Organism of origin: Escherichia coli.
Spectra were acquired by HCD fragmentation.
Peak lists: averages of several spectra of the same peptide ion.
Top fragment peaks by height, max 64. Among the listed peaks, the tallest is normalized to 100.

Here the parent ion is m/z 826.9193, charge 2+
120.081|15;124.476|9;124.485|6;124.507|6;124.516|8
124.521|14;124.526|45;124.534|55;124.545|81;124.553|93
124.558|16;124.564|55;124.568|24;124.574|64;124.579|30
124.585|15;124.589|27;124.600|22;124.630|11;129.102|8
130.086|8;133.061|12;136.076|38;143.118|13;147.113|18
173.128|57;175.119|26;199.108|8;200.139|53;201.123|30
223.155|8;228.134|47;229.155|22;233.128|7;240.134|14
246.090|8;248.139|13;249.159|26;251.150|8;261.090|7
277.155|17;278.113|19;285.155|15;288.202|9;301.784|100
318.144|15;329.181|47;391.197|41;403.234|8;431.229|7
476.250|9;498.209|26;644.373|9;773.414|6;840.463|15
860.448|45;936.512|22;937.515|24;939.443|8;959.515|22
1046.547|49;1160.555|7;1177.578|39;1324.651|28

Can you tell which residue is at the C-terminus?
Arginine (R).

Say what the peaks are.
175.12 [y1] | 288.20 [y2] | 644.37 [y5] | 773.41 [y6] | 860.45 [y7] | 959.52 [y8] | 1046.55 [y9] | 1177.58 [y10] | 1324.65 [y11] | 201.12 [b2] | 329.18 [b3] | 476.25 [b4] | 1160.56 [y10-NH3] | 173.13 [a2] | 318.14 [MSV internal] | 120.08 [Imm-F]

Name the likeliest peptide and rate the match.
- SLQFMSVSELNEIR, almost certain

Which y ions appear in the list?
y1, y2, y5, y6, y7, y8, y9, y10 and y11.